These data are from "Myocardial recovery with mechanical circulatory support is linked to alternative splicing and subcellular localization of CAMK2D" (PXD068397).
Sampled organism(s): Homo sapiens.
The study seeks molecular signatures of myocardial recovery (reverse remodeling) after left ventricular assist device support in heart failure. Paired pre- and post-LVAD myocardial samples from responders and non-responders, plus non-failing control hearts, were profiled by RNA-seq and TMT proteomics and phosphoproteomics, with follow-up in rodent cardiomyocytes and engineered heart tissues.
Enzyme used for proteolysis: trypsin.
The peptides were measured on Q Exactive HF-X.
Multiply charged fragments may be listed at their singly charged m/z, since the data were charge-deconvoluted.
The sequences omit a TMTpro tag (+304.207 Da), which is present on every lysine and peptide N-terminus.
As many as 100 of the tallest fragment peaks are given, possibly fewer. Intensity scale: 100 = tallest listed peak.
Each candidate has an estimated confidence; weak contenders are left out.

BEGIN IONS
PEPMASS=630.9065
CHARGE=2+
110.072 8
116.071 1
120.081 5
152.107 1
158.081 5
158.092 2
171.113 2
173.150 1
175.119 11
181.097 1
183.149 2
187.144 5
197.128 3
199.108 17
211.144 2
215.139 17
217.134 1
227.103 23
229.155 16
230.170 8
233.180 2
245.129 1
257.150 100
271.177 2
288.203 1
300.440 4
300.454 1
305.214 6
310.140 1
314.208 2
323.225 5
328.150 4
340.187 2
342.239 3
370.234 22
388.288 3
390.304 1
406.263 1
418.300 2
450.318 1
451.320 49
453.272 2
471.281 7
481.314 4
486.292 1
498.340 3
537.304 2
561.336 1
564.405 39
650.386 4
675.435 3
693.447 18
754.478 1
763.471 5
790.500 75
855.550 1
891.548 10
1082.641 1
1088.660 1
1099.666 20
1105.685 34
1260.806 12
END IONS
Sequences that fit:
  TMLLPLLR - high
Mods: only the fixed ones
Chemical formula: C52[13C]7H106N12[15N]2O13S
Monoisotopic mass: 1259.7960 Da
Order not shown by the fragments: P5-L6
Fragment matches: 175.119 y1 +R, 288.203 y2 +L, 498.340 y4 +PL, 855.550 y7 +MLL, 406.263 b1 +T, 537.304 b2 +M, 650.386 b3 +L, 763.471 b4 +L, 158.092 y1-NH3, 271.177 y2-NH3, 481.314 y4-NH3, 1260.806 parent, 305.214 tag ion